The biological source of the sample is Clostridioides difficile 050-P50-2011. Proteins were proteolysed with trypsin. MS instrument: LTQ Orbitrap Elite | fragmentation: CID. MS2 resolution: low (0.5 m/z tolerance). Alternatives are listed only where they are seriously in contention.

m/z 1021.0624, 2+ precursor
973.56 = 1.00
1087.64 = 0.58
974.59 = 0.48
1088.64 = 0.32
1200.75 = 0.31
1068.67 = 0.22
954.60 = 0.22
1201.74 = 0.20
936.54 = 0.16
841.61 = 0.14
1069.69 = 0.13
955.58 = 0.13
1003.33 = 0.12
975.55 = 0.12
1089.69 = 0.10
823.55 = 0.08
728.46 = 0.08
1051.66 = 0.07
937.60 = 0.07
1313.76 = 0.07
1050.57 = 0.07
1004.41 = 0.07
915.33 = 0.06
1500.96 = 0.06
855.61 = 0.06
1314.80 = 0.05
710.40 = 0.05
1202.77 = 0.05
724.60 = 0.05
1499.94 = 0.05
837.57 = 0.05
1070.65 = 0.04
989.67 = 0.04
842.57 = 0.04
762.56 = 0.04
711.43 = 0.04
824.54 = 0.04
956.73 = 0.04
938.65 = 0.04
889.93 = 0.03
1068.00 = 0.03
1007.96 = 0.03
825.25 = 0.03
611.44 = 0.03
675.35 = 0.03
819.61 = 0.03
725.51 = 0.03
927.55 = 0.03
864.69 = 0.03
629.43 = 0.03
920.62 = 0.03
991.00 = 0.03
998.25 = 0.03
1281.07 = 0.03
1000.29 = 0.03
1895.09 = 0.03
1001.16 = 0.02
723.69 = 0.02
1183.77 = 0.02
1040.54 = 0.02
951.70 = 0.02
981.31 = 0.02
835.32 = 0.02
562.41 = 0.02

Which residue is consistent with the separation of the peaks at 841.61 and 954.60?
The difference is 112.99, which corresponds to leucine or isoleucine (L/I), residue mass 113.08.

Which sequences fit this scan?
IVTLDGEILNPGGSLTGGSLK
How sure: very strong

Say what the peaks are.
973.56,y11
1087.64,y12
974.59,y11 M+1
1088.64,y12 M+1
1200.75,y13
1068.67,b10
954.60,b9
1201.74,y13 M+1
936.54,b9-H2O
841.61,b8
1069.69,b10 M+1
823.55,b8-H2O
728.46,b7
1051.66,b10-NH3
1313.76,y14
1050.57,b10-H2O
1314.80,y14 M+1
710.40,b7-H2O
1499.94,y16
842.57,b8 M+1
762.56,y8
675.35,y7
819.61,y9
864.69,y18++
1895.09,b20
1183.77,y13-NH3
562.41,y6

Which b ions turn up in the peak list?
b7, b8, b9, b10 and b20.

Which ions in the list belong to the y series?
y6, y7, y8, y9, y11, y12, y13, y14, y16 and y18.

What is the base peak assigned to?
The annotation at m/z 973.56 is y11, which stands for the last 11 residues (PGGSLTGGSLK), charge 1+.